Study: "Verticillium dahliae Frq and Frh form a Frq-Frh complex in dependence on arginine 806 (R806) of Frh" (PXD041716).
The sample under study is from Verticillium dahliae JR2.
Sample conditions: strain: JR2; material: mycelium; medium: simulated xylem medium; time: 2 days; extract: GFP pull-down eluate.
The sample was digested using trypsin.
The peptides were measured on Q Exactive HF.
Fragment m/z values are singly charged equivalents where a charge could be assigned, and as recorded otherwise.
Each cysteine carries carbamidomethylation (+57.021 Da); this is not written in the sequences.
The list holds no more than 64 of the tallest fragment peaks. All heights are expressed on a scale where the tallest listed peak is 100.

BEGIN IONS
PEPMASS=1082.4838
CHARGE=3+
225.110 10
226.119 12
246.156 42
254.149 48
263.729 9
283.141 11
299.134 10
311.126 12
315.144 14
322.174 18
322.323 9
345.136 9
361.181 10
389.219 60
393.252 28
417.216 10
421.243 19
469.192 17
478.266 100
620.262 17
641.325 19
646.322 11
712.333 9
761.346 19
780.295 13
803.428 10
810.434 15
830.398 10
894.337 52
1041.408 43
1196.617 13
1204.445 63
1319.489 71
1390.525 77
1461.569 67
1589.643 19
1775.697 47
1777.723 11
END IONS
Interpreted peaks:
1390.53,y12
1319.49,y11
1204.45,y10
389.22,b4-18
894.34,y8
254.15,internal-PVG
1041.41,y9
246.16,y2
620.26,y6
780.30,y7
361.18,y3
417.22,internal-PVGY
Peptide matches:
#1 [Gln->pyro-Glu]-QVPVGYSAADVASNRKQTADYFNCGSDDAR	90%
Mass error: -5.7 ppm; Intensity explained: 49%; Backbone bonds with an ion: 9 of 29; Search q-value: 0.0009; Precursor neutral mass: 3244.430 Da